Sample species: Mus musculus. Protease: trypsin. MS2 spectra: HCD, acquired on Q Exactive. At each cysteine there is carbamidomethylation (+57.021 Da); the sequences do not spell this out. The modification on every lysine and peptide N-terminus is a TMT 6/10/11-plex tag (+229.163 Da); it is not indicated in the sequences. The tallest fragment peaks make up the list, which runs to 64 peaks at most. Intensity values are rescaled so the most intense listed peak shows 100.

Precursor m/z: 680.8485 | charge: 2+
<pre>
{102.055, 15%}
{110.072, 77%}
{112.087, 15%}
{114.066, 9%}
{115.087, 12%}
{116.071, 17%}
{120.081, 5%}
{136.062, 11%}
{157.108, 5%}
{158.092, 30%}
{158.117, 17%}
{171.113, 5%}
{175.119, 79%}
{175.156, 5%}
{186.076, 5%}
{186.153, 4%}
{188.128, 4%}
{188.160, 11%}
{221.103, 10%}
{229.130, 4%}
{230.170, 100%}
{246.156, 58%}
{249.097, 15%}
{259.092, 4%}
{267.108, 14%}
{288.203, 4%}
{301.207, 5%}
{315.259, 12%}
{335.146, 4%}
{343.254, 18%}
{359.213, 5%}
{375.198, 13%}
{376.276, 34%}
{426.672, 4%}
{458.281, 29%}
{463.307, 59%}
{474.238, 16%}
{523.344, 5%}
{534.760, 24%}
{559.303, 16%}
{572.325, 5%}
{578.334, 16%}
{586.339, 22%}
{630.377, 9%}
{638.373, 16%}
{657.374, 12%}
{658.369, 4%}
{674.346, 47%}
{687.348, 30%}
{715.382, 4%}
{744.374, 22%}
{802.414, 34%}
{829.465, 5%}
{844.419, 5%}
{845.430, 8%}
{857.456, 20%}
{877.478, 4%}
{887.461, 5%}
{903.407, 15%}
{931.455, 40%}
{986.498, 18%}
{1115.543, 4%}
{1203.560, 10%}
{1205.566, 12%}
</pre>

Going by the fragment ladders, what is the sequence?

Precursor (2+) at m/z 680.8485: neutral mass 1359.682 Da.

y ions, from the C-terminus, starting at water plus a proton (19.018):
y1 175.119: +156.101 = R
y2 246.156: +71.037 = A
y3 375.198: +129.042 = E
y ion 674.346: +299.148 = possibly L/I + W
y ion 903.407: +229.061 = possibly D + N
What is left from the last y ion to MH+: 457.28 = possibly D + L/I, or E + V, after taking off the terminal +229.16

b series, read from the N-terminus, beginning at a proton (1.007):
b1 343.254: +342.247 = L/I with the terminal +229.16
b2 458.281: +115.027 = possibly D
b3 572.325: +114.044 = N
b4 687.348: +115.023 = D
b5 744.374: +57.026 = G
b6 857.456: +113.082 = L/I
b7 986.498: +129.042 = E
b8 1115.543: +129.045 = E
Delta mass, final b ion to full peptide (MH+ minus water): 227.14 = possibly A + R, or L/I + N, or Q + V

These steps get as far as L(115.027 Da)NDGLEEAR, leaving the gaps open. L = Leu or Ile.

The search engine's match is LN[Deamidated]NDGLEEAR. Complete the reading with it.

Gap 115.027 -> N[Deamidated] (115.027)
Calculated mass 1359.683 Da; observed 1359.682 Da.

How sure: secure, 99%
Explained peaks:
y(1): 175.119
y(2): 246.156
y(3): 375.198
y(6): 674.346
y(8): 903.407
b(1): 343.254
b(2): 458.281
b(3): 572.325
b(4): 687.348
b(5): 744.374
b(6): 857.456
b(7): 986.498
b(8): 1115.543
y(1)-H2O: 157.108
y(1)-NH3: 158.092
y(2)-NH3: 229.130
a(1): 315.259
a(6): 829.465
immonium E: 102.055
immonium R-NH3: 112.087
intact tag: 230.170